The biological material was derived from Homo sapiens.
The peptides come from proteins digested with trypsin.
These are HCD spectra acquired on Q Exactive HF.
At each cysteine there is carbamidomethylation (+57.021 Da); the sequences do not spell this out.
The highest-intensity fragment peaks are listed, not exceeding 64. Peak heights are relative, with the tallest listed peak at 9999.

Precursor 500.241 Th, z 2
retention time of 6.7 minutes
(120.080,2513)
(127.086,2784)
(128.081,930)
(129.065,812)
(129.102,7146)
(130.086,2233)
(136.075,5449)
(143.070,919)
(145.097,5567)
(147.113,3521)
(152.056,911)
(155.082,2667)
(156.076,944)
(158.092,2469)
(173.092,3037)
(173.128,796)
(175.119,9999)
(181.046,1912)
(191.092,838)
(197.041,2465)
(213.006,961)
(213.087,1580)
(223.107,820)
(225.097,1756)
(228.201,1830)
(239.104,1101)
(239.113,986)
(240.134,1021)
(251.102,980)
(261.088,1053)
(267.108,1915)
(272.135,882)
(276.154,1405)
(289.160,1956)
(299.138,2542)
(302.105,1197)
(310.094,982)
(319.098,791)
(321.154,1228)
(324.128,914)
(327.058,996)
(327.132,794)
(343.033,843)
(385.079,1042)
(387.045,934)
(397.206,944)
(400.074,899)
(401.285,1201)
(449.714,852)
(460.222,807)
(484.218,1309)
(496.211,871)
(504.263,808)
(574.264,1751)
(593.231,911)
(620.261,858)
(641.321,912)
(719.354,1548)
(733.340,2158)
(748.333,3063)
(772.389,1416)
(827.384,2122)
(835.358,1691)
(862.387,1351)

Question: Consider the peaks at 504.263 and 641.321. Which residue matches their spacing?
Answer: The spacing of 137.058 matches histidine (H), whose residue mass is 137.059.

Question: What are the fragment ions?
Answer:
147.11,y1
276.15,y2
504.26,y4
641.32,y5
827.38,y7
449.71,y8++
173.09,b2
496.21,b5
129.10,y1-H2O
130.09,y1-NH3
155.08,b2-H2O
835.36,b8-H2O
145.10,a2
324.13,internal ADH

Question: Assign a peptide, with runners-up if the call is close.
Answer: TAADHVEEK (99%)

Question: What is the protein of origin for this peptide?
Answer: Rab GTPase-binding effector protein 1 (RABEP1, Q15276), residues 693 to 701.

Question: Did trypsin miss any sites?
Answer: Missed cleavages: none.

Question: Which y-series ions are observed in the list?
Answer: y1, y2, y4, y5, y7 and y8.

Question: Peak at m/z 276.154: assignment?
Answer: Peak at m/z 276.154, assigned y2: the last 2 residues (EK), charge 1+.